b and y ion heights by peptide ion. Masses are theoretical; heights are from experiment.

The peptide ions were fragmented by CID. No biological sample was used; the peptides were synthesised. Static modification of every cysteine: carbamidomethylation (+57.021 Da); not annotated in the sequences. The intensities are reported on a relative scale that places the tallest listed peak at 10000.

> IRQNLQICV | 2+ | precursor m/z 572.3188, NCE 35
```
270.192 (376) = b(2)
278.117 (5601) = y(2)
313.193 (21) = b(5)++
377.222 (300) = b(6)++
391.201 (2783) = y(3)
398.251 (200) = b(3)
433.764 (1099) = b(7)++
512.294 (488) = b(4)
513.779 (7656) = b(8)++
519.260 (1862) = y(4)
625.378 (2942) = b(5)
632.344 (281) = y(5)
746.387 (122) = y(6)
753.437 (5044) = b(6)
866.521 (10000) = b(7)
874.445 (479) = y(7)
1026.551 (155) = b(8)
1030.546 (34) = y(8)
```

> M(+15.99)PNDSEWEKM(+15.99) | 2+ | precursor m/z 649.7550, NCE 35
```
245.095 (1510) = b(2)
294.148 (4077) = y(2)
359.138 (469) = b(3)
369.660 (27) = y(5)++
413.176 (39) = y(6)++
423.191 (4714) = y(3)
470.689 (103) = y(7)++
474.165 (2009) = b(4)
527.711 (355) = y(8)++
561.197 (858) = b(5)
567.232 (1202) = b(9)++
576.237 (2930) = y(9)++
609.270 (10000) = y(4)
690.240 (2264) = b(6)
738.313 (1471) = y(5)
825.345 (4475) = y(6)
876.319 (2018) = b(7)
940.372 (3118) = y(7)
1005.362 (5342) = b(8)
1054.415 (4285) = y(8)
1133.457 (3699) = b(9)
1151.467 (1160) = y(9)
```

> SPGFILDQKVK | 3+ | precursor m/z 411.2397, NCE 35
```
147.113 (199) = y(1)
185.092 (810) = b(2)
187.642 (16) = y(3)++
246.181 (197) = y(2)
251.671 (1682) = y(4)++
309.184 (318) = y(5)++
365.727 (492) = y(6)++
374.276 (188) = y(3)
389.182 (319) = b(4)
422.269 (382) = y(7)++
493.769 (95) = b(9)++
495.803 (583) = y(8)++
502.266 (1398) = b(5)
502.335 (1398) = y(4)
524.313 (10000) = y(9)++
543.303 (182) = b(10)++
572.840 (2432) = y(10)++
615.350 (158) = b(6)
617.362 (939) = y(5)
730.377 (1185) = b(7)
730.446 (1185) = y(6)
843.530 (61) = y(7)
858.436 (41) = b(8)
986.531 (21) = b(9)
1047.620 (5) = y(9)
```